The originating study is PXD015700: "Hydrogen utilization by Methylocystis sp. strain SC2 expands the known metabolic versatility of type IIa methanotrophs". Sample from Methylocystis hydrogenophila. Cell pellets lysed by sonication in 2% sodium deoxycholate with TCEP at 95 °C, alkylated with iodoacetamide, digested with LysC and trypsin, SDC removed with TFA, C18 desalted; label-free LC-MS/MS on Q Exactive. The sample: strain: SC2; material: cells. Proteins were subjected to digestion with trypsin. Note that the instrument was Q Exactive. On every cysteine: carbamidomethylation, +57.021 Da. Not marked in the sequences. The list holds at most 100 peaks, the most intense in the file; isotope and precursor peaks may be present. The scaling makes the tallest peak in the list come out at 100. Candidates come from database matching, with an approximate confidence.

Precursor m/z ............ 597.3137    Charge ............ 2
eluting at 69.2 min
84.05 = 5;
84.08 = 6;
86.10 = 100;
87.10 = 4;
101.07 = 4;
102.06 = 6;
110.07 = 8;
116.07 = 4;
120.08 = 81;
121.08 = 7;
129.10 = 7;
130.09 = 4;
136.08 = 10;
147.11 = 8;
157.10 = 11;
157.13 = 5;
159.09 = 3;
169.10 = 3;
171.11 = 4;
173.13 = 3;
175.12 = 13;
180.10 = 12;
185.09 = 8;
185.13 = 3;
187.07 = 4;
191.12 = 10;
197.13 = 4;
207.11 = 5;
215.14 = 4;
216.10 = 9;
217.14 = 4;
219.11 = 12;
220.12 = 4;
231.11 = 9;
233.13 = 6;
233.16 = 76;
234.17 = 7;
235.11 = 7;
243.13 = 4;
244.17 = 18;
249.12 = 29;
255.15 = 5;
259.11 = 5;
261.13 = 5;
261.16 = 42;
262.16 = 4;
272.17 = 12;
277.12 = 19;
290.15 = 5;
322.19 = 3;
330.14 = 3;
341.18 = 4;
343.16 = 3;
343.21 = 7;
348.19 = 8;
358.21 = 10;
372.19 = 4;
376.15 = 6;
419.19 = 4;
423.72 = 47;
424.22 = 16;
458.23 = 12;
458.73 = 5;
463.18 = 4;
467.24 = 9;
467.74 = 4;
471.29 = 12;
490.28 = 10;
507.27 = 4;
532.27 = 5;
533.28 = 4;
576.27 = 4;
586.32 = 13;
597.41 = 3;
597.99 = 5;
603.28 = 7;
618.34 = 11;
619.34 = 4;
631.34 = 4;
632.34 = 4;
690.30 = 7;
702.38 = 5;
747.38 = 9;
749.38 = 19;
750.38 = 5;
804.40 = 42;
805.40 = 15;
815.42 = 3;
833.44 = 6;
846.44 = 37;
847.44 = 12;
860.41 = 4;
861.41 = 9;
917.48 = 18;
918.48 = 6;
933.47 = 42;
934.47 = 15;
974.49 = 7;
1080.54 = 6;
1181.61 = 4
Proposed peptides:
1) LFSPYDLNPK, confident, 99%
Chemical formula: C57H84N12O16; Theoretical neutral mass: 1192.6128 Da; Explained intensity: 62%; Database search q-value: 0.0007; Measured neutral mass: 1192.613 Da
Peak identities: 84.08: imm(K-NH3), 86.10: imm(L/I), 87.10: imm(L/I) 13C, 120.08: imm(F), 121.08: imm(F) 13C, 129.10: y1-H2O, 130.09: y1-NH3, 136.08: imm(Y), 147.11: y1, 157.10: internal-SP-CO, 185.09: internal-SP, 207.11: internal-FS-CO, 233.16: a2, 234.17: a2 13C, 235.11: internal-FS, 244.17: y2, 261.16: b2, 262.16: b2 13C, 341.18: y3-NH3, 343.16: internal-DLN, 348.19: b3, 358.21: y3, 376.15: internal-PYD, 423.72: y7++, 424.22: y7++ 13C, 458.23: y8-H2O++, 458.73: y8-H2O++ 13C, 463.18: internal-SPYD, 467.24: y8++, 467.74: y8++ 13C, 471.29: y4, 586.32: y5, 603.28: internal-PYDLN, 749.38: y6, 750.38: y6 13C, 846.44: y7, 847.44: y7 13C, 933.47: y8, 934.47: y8 13C, 1080.54: y9